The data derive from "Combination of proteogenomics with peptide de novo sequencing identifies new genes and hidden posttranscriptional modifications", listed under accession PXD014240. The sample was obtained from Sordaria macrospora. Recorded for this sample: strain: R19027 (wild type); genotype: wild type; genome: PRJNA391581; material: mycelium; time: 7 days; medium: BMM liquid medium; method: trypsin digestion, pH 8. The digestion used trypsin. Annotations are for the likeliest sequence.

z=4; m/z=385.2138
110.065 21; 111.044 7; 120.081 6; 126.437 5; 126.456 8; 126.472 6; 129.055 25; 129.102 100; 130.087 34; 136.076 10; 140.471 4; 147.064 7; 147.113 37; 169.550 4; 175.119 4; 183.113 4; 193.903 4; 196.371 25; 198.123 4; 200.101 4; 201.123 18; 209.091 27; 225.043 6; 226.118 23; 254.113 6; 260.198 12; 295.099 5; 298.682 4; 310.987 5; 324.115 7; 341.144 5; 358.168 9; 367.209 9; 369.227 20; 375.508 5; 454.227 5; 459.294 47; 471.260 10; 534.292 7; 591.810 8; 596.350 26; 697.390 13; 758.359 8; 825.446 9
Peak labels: {"y1 +K": 147.113, "y2 +I": 260.198, "y4 +AQ": 459.294, "y5 +H": 596.350, "y5(2+)": 298.682, "y6 +T": 697.390, "y7 +Q": 825.446, "y9(2+) +LE": 534.292, "y10(2+) +D": 591.810, "b4": 471.260, "y1-H2O": 129.102, "y1-NH3": 130.087, "b4-NH3": 454.227}
Call: LNKDLEQTHAQIK, 0.99
PTMs: none
Chemical formula: C66H112N20O22
Calculated monoisotopic mass: 1536.8260 Da
Error: +0.1 ppm
Backbone bonds with an ion: 8 of 12
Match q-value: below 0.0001
Precursor neutral mass: 1536.826 Da